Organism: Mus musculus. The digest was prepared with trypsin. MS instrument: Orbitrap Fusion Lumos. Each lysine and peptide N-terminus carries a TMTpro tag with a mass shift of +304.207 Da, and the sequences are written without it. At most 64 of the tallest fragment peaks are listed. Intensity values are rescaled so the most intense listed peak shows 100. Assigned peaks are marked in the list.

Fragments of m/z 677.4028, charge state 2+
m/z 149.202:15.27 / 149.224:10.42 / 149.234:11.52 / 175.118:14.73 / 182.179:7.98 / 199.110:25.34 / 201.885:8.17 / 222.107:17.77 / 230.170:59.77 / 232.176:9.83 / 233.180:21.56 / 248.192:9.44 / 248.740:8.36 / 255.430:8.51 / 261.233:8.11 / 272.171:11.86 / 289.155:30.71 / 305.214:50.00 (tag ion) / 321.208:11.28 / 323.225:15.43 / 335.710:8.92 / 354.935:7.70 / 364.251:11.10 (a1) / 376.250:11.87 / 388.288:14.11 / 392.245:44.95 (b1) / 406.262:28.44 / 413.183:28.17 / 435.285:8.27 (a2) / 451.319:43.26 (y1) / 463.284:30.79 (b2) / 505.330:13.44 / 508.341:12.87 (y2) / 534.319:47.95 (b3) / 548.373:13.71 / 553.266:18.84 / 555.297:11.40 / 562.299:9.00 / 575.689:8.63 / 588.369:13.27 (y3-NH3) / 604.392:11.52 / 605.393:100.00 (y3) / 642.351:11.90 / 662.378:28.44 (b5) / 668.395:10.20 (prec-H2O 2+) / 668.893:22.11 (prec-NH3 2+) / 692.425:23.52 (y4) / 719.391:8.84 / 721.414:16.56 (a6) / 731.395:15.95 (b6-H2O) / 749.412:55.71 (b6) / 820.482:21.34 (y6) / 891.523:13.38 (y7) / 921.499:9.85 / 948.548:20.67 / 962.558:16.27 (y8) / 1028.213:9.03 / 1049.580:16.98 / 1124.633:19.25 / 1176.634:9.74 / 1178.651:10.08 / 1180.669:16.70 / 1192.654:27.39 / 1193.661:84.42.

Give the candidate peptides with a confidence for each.
1. SAAAGSPGK	0.99

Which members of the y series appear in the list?
y1, y2, y3, y4, y6, y7 and y8.

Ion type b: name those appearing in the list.
b1, b2, b3, b5 and b6.

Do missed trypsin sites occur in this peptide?
Missed cleavages: none.